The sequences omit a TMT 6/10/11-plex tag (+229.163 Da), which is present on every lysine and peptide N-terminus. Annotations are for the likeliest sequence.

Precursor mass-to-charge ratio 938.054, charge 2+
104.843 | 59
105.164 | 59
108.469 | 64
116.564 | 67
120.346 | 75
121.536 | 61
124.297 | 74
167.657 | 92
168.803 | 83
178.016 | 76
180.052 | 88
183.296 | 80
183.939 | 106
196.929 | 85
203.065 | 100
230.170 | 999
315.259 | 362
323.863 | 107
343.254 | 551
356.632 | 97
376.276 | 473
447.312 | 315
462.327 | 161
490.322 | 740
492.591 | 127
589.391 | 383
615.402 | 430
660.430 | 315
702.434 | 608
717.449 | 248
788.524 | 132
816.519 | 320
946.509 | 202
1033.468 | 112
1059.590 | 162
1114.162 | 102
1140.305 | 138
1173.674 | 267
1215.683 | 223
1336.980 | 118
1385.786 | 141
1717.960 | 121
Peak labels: [(376.276, "y1 +K"), (447.312, "y2 +A"), (615.402, "y4 +PA"), (702.434, "y5 +S"), (946.509, "y7 +ED"), (1059.590, "y8 +L"), (1215.683, "y10 +GV"), (1385.786, "y12 +VA"), (343.254, "b1 +I"), (490.322, "b2 +F"), (589.391, "b3 +V"), (660.430, "b4 +A"), (717.449, "b5 +G"), (816.519, "b6 +V"), (1173.674, "b9 +LED"), (315.259, "a1"), (462.327, "a2"), (788.524, "a6"), (203.065, "int. DS"), (230.170, "intact tag")]
Suggested sequence: IFVAGVLEDSPAAK
Confidence: 0.99
PTMs: only the fixed ones; Chemical formula: C81[13C]8H145N17[15N]2O24; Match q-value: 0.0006; Protein: Tight junction protein 1 (TJP1, O97758); Protein's organism: Canis lupus; Specificity: one end was not made by the enzyme

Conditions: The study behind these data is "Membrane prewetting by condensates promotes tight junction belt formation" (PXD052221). The biological source of the sample is Canis lupus familiaris. Conditions of this sample: strain: MDCK-II. The proteins had been digested by trypsin. The instrument used was Orbitrap Fusion Lumos.